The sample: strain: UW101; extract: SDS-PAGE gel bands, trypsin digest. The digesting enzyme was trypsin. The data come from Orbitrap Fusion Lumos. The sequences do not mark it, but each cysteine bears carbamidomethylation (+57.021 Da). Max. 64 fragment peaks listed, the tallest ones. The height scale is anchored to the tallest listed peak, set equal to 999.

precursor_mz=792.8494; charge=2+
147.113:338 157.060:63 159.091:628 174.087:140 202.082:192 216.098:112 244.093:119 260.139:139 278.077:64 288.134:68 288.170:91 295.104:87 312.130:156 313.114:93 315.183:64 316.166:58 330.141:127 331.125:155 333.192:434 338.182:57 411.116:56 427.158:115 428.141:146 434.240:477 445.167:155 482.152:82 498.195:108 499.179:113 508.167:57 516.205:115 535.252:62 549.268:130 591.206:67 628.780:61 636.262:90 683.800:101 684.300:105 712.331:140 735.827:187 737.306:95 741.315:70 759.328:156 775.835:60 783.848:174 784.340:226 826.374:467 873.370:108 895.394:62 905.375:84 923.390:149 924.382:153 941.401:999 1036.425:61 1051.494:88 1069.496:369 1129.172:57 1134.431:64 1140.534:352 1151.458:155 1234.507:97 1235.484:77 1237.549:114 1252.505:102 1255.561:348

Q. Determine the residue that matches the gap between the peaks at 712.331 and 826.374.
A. Subtraction gives 114.043, which matches the residue mass of asparagine (N) (114.043).

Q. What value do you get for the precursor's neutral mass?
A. M = (m/z − 1.00728) × 2 = 1583.684 Da.

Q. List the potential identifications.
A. NSQDAKN(deam)NYDTWK 98%

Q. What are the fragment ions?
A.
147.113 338 y1
157.060 63 none
159.091 628 imm(W)
174.087 140 a2
202.082 192 b2
216.098 112 internal SQ
244.093 119 internal QD
260.139 139 internal TW-CO
278.077 64 none
288.134 68 internal TW
288.170 91 none
295.104 87 none
312.130 156 b3-H2O
313.114 93 b3-NH3
315.183 64 y2-H2O
316.166 58 y2-NH3
330.141 127 b3
331.125 155 internal SQD
333.192 434 y2
338.182 57 none
411.116 56 none
427.158 115 b4-H2O
428.141 146 b4-NH3
434.240 477 y3
445.167 155 b4
482.152 82 none
498.195 108 b5-H2O
499.179 113 b5-NH3
508.167 57 internal N(deam)NYD
516.205 115 b5
535.252 62 y8 2+
549.268 130 y4
591.206 67 none
628.780 61 none
636.262 90 none
683.800 101 y11-NH3 2+
684.300 105 y11-NH3 2+ iso1
712.331 140 y5
735.827 187 y12 2+
737.306 95 none
741.315 70 b7-H2O
759.328 156 b7
775.835 60 none
783.848 174 prec-H2O 2+
784.340 226 prec-NH3 2+
826.374 467 y6
873.370 108 b8
895.394 62 none
905.375 84 none
923.390 149 y7-H2O
924.382 153 y7-NH3
941.401 999 y7
1036.425 61 b9
1051.494 88 y8-H2O
1069.496 369 y8
1129.172 57 none
1134.431 64 b10-NH3
1140.534 352 y9
1151.458 155 b10
1234.507 97 b11-H2O
1235.484 77 b11-NH3
1237.549 114 y10-H2O
1252.505 102 b11
1255.561 348 y10